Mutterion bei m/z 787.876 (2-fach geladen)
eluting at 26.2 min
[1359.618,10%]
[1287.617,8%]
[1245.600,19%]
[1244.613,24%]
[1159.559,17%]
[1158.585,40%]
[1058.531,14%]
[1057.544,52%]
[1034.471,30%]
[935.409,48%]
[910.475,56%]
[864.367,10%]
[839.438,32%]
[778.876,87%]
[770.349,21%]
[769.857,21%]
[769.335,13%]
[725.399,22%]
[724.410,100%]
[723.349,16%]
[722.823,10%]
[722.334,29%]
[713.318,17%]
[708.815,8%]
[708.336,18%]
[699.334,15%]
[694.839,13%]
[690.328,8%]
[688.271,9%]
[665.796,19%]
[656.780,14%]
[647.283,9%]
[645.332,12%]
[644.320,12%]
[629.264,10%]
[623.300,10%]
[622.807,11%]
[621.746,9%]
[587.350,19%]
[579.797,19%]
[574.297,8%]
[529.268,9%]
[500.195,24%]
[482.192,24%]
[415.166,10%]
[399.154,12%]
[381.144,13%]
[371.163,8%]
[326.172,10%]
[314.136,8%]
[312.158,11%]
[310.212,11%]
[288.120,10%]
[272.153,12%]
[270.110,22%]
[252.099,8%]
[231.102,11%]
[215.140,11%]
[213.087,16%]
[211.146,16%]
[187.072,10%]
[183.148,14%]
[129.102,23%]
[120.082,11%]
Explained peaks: 587.350 [y5+] | 724.410 [y6+ +H] | 839.438 [y7+ +D] | 910.475 [y8+ +A] | 1057.544 [y9+ +F] | 529.268 [y9++] | 1158.585 [y10+ +T] | 579.797 [y10++] | 1287.617 [y11+ +E] | 644.320 [y11++] | 694.839 [y12++ +T] | 723.349 [y13++ +G] | 187.072 [b2+ +EG] | 288.120 [b3+ +T] | 665.796 [b12++] | 722.334 [b13++ +I] | 270.110 [b3-H2O+] | 399.154 [b4-H2O+] | 500.195 [b5-H2O+] | 656.780 [b12-H2O++] | 713.318 [b13-H2O++] | 778.876 [precursor-H2O++] | 120.082 [imm. F]
First choice: EGTETFADHREGIL (firm)
Modified residues: none | Elemental formula: C67H103N19O25 | Theoretical neutral mass: 1573.7372 Da | Intensity explained: 52% | Cleavages seen: 11 of 13 | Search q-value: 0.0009 | From protein: Talin-1 (TLN1, Q9Y490) | Position in protein: 2007-2020

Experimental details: Species of origin: Homo sapiens. Serum mixed with guanidine hydrochloride; peptides separated from proteins by 10 kDa ultrafiltration; desalted on C18 SPE; nano-LC-MS/MS on Q Exactive HF, label-free. Sample details: material: blood serum; clinical group: healthy; extract: endogenous peptides (below 10 kDa ultrafiltrate, C18 desalted). No protease was added before measurement. The instrument in this experiment was Q Exactive HF.